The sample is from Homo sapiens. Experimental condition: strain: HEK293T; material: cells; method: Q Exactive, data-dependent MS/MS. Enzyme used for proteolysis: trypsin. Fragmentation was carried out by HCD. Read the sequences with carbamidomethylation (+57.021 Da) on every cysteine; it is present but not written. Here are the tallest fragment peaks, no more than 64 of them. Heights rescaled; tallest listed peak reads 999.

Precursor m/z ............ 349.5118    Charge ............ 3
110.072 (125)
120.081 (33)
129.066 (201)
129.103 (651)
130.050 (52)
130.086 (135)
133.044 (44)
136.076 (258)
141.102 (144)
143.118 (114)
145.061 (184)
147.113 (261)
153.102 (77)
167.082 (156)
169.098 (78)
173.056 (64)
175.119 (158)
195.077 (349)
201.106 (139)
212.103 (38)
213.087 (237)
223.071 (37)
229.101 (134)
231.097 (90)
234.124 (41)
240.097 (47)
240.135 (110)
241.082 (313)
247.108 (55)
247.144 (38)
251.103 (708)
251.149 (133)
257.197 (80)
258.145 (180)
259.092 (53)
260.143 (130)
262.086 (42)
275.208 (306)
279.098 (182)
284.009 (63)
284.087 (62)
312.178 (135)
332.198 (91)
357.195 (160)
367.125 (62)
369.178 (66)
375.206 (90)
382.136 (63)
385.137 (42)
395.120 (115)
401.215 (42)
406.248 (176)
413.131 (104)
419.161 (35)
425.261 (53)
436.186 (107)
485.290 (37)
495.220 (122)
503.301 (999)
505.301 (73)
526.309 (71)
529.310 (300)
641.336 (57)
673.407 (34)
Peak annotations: 147.113 -> y1, 275.208 -> y2, 406.248 -> y3, 503.301 -> y4, 673.407 -> y6, 259.092 -> b2, 129.103 -> y1-H2O, 130.086 -> y1-NH3, 257.197 -> y2-H2O, 485.290 -> y4-H2O, 241.082 -> b2-H2O, 413.131 -> b4-H2O, 231.097 -> a2, 357.195 -> int. PMK
Interpretation: EEN[Deamidated]GIPMKK
Assignment confidence: 99%
Chemical formula: C44H75N11O16S | Monoisotopic mass: 1045.5114 Da | Mass error: +2.1 ppm | Intensity explained: 36% | Bonds covered: 6 of 8 | Taxon: Homo sapiens | Precursor neutral mass: 1045.514 Da | Order not shown by the fragments: G4-I5